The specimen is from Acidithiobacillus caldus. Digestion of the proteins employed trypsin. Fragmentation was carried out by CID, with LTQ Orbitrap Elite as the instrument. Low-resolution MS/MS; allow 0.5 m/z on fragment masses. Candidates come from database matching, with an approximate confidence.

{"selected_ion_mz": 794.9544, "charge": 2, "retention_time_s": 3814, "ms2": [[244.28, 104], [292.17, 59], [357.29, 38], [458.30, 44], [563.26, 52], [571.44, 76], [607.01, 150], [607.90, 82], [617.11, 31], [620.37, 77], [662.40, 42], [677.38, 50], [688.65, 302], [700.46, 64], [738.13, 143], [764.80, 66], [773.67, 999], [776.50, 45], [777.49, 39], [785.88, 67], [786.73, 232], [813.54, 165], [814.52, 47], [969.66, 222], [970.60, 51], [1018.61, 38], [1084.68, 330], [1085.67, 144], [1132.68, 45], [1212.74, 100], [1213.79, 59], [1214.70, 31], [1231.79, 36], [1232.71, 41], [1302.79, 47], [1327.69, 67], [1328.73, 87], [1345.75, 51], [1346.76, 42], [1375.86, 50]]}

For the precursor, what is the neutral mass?
1587.894 Da, calculated as (m/z − 1.00728) × 2.

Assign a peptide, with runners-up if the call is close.
(carb)-AVYKDGVLELTLPK (confidence 85%)

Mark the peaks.
y2 at 244.28, y3 at 357.29, y4 at 458.30, y5 at 571.44, y6 at 700.46, y7 at 813.54, y9 at 969.66, y10 at 1084.68, y11 at 1212.74, y11^2 at 607.01, y12 at 1375.86, y12^2 at 688.65, y13^2 at 738.13, b5 at 620.37, b6 at 677.38, b7 at 776.50, b9 at 1018.61, b11 at 1232.71, b12 at 1345.75, b12-18 at 1327.69, b12-17 at 1328.73, prec-17^2 at 786.73, y7 iso1 at 814.52, y9 iso1 at 970.60, y10 iso1 at 1085.67, y11 iso1 at 1213.79, b12 iso1 at 1346.76